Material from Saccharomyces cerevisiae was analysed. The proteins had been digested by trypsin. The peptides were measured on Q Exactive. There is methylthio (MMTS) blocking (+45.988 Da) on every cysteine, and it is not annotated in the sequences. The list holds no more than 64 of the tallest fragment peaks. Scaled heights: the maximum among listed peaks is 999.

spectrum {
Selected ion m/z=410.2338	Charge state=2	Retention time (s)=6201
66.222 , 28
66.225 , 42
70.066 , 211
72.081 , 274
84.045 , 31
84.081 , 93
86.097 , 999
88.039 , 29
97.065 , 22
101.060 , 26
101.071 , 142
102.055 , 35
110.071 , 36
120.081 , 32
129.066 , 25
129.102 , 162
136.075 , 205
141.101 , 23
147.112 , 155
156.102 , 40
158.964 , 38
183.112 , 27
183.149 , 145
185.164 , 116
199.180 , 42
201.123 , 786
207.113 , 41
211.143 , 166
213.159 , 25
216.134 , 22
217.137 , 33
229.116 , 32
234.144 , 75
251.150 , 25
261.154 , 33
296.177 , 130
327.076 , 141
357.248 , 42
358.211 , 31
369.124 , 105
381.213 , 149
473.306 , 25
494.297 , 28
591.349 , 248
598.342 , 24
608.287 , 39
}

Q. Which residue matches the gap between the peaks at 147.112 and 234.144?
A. The match is serine (S): gap 87.032, residue mass 87.032.

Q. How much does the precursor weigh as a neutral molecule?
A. Taking the proton mass 1.00728 off the m/z and then multiplying by 2 gives 818.453 Da.

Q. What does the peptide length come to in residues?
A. 7 residues long.

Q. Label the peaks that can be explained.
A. 147.112 y1 +K, 234.144 y2 +S, 381.213 y3 +F, 494.297 y4 +L, 591.349 y5 +P, 296.177 y5++, 229.116 b2 +DI, 129.102 y1-H2O, 216.134 y2-H2O, 88.039 a1, 201.123 a2, 183.149 int IP-CO, 211.143 int IP, 358.211 int PLF, 70.066 P immonium, 84.081 K-NH3 immonium, 86.097 L/I immonium, 120.081 F immonium

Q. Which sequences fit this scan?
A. DIPLFSK
Certainty: 98%

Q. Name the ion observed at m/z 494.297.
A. That's y4 at m/z 494.297, in other words the last 4 residues (LFSK), charge 1+.